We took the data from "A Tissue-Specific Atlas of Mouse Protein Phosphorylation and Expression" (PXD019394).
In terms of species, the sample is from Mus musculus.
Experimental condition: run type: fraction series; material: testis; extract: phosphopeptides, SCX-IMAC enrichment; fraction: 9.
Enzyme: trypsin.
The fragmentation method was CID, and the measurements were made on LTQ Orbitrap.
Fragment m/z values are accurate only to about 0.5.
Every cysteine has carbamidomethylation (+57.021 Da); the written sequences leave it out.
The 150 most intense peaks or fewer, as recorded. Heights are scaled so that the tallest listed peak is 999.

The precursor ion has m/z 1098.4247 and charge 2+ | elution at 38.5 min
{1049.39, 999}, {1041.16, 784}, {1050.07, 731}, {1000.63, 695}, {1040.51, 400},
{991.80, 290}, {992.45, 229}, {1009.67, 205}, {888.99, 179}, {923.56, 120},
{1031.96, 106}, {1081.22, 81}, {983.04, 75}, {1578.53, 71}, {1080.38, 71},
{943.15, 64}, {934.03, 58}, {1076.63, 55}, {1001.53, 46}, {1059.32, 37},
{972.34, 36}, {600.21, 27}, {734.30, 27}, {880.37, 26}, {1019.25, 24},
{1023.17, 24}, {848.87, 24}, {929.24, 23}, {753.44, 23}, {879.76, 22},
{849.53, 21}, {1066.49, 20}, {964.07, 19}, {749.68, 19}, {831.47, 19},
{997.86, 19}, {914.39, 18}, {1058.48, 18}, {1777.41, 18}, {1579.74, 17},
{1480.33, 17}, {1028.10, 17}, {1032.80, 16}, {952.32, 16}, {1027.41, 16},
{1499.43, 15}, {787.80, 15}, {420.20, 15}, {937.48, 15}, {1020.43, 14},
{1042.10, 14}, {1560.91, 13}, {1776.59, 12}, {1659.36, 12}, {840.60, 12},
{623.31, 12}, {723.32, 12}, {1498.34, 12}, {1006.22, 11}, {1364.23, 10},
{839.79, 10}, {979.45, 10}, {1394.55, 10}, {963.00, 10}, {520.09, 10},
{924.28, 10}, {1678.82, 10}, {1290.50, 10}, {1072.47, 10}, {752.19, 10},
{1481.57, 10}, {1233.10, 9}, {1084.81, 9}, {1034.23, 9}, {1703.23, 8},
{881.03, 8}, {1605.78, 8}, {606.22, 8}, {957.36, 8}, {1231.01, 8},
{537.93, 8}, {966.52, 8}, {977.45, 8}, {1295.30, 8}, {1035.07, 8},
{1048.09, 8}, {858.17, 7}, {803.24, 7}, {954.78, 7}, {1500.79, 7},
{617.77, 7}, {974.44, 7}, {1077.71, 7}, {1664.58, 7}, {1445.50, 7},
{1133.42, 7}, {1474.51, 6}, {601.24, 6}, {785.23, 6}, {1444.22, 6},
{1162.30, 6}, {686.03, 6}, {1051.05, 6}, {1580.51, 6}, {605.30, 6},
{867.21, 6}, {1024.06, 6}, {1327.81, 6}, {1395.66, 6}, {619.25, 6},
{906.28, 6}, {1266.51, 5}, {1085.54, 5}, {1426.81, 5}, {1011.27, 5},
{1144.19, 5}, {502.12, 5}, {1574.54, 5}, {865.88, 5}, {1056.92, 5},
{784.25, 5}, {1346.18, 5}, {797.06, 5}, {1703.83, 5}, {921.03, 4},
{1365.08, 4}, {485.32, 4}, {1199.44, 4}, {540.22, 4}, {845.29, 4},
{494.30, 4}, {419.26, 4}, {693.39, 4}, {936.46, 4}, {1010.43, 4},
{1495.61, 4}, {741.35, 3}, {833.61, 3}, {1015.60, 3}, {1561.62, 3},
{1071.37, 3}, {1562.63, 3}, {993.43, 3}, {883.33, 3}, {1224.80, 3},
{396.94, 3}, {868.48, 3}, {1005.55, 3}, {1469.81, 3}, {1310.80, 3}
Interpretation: DHS[+79.9663]PT[+79.9663]PSVFNSDEERYR
Conf.: tentative, 45%
Alternatives: DHS[+79.9663]PTPSVFNS[+79.9663]DEERYR, doubtful, 15%; DHS[+79.9663]PTPS[+79.9663]VFNSDEERYR, doubtful, 15%; DHSPT[+79.9663]PS[+79.9663]VFNSDEERYR, doubtful, 5%
Observed mass: 2194.835 Da
Fragment assignments (top candidate): 600.21: b5-98; 601.24: b5-98 13C; 734.30: y5-18; 849.53: y6-18; 888.99: y14(2+); 923.56: y15-98(2+); 972.34: y15(2+); 991.80: y16-98(2+); 1031.96: y16-18(2+); 1041.16: y16(2+); 1049.39: precursor-98(2+)